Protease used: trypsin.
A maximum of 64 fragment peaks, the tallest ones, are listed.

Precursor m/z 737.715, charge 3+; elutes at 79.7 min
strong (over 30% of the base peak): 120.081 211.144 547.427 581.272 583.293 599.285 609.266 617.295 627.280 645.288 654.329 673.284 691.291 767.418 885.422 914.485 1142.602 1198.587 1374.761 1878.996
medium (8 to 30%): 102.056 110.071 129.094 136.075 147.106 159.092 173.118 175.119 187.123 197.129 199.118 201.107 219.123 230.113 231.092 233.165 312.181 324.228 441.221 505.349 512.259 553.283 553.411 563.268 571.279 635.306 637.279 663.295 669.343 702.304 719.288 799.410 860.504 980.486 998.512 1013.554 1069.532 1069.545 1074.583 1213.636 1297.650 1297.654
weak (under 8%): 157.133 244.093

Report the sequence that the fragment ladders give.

A neutral mass of 2210.123 Da follows from the precursor at m/z 737.715 with charge 3+.

y ladder, starting at 19.018 for water plus a proton, read from the C-terminus:
y1 175.119: +156.101 = R
y2 312.181: +137.062 = H
y3 441.221: +129.040 = E
y4 512.259: +71.038 = A
y5 583.293: +71.034 = A
y6 654.329: +71.036 = A
y7 767.418: +113.089 = L/I
y8 914.485: +147.067 = F
y9 1013.554: +99.069 = V
y10 1142.602: +129.048 = E
y11 1213.636: +71.034 = A
Between the last y ion and the whole peptide (MH+): 997.49 = a gap of unknown composition

The b ladder begins at 1.007 (a proton) and is read from the N-terminus:
b2 211.144: +210.137 = perhaps L/I + P (order unknown)
b3 324.228: +113.084 = L/I
b(n) 669.343: +345.115 = a gap of unknown composition
b(n) 885.422: +216.079 = perhaps C + L/I, or D + T, or E + S (order unknown)
b(n) 998.512: +113.090 = L/I
b(n) 1069.545: +71.033 = A
b(n) 1198.587: +129.042 = E
b(n) 1297.654: +99.067 = V

So far the sequence reads {210.137}L{345.115}{216.079}LAEVFLAAAEHR, with masses in place of the unread parts. Read L as L or I.

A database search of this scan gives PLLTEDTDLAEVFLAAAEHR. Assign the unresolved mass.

PL accounts for the 210.137 gap (calc. 210.137).
TED accounts for the 345.115 gap (calc. 345.117).
TD accounts for the 216.079 gap (calc. 216.075).
Whole peptide: calculated 2210.122 Da, measured 2210.123.

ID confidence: very strong
Peak assignments: 175.119 = y1; 312.181 = y2; 441.221 = y3; 512.259 = y4; 583.293 = y5; 654.329 = y6; 767.418 = y7; 914.485 = y8; 1013.554 = y9; 1142.602 = y10; 1213.636 = y11; 211.144 = b2; 324.228 = b3; 669.343 = b6; 885.422 = b8; 998.512 = b9; 1069.545 = b10; 1198.587 = b11; 1297.654 = b12; 102.056 = Imm-E; 110.071 = Imm-H; 120.081 = Imm-F